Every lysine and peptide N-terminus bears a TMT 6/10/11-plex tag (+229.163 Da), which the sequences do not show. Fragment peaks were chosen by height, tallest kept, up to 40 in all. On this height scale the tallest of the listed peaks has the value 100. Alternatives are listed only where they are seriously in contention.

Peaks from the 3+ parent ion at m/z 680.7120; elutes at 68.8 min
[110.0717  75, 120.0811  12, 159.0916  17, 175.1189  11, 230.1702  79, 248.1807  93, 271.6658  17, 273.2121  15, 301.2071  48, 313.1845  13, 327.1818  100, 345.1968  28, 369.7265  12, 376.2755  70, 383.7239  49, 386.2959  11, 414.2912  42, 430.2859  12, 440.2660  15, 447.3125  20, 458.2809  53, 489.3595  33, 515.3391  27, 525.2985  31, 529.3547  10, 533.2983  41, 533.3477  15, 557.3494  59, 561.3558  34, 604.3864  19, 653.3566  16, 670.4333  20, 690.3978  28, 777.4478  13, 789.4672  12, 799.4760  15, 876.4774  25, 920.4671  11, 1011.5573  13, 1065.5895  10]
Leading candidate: ASHQLLADVWENAK (99%)
Mods: only the fixed ones
Formula: C86[13C]8H148N22[15N]2O26
Intensity explained: 56%
Bonds covered: 11 of 13
Source protein: NAD(P)(+)--arginine ADP-ribosyltransferase (ART3, A0A3Q2HBN1)
Neutral mass: 2039.114 Da
Peaks accounted for: 110.0717 Imm-H; 159.0916 Imm-W; 230.1702 cleaved tag; 273.2121 a1; 301.2071 b1; 327.1818 b4 2+; 376.2755 y1; 383.7239 b5 2+; 430.2859 y2-NH3; 440.2660 b6 2+; 447.3125 y2; 525.2985 b3; 533.2983 b8 2+; 561.3558 y3; 653.3566 b4; 690.3978 y4; 876.4774 y5; 1065.5895 b8

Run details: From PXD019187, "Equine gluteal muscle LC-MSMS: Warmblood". Biological source: Equus caballus. Proteolysis was carried out with trypsin. Instrument = Q Exactive HF.